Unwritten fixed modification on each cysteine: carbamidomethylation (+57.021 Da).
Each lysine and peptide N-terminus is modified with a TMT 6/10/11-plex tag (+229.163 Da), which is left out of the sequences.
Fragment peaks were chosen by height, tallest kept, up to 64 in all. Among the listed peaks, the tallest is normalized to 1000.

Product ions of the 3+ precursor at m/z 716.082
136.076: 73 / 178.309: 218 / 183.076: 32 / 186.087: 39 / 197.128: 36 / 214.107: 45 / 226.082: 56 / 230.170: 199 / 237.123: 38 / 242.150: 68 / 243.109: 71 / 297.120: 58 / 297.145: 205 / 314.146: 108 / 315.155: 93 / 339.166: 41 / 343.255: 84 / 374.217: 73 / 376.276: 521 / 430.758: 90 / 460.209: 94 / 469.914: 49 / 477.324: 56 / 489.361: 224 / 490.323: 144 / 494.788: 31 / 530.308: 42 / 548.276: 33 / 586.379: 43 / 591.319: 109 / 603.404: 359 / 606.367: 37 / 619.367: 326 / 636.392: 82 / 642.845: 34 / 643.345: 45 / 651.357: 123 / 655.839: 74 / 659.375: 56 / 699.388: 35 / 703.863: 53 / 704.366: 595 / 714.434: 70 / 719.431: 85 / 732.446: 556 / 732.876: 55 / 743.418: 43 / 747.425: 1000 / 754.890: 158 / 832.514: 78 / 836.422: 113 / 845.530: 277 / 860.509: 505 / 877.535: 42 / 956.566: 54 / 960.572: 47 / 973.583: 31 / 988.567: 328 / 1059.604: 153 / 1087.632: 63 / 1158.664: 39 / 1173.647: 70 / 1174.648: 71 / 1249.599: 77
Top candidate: LFEQIQANQLENLK (confidence 99%)
Mods: only the fixed ones
Molecular formula: C91[13C]8H162N22[15N]2O28
Theoretical neutral mass: 2145.2199 Da
Bond coverage: 13 of 13
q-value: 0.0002
Precursor neutral mass: 2145.224 Da
Stretches of unproven order: none
Peak annotations:
mz,ion
376.276,y1
489.361,y2
603.404,y3
732.446,y4
845.530,y5
973.583,y6
1087.632,y7
1158.664,y8
343.255,b1
490.323,b2
619.367,b3
747.425,b4
860.509,b5
988.567,b6
1059.604,b7
1173.647,b8
586.379,y3-NH3
714.434,y4-H2O
956.566,y6-NH3
719.431,a4
832.514,a5
960.572,a6
186.087,int. AN
242.150,int. QI
243.109,int. NQ
314.146,int. QAN
230.170,cleaved tag
1174.648,b8 isotope

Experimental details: Sample species: Arabidopsis thaliana. Sample details: strain: Col-4; material: seedlings; genotype: wild type; medium: half-strength Murashige and Skoog, 1% sucrose, agar; fraction: 5. Protease for the digest: trypsin. Peptides were fragmented with HCD and the spectra were recorded on Orbitrap Fusion Lumos.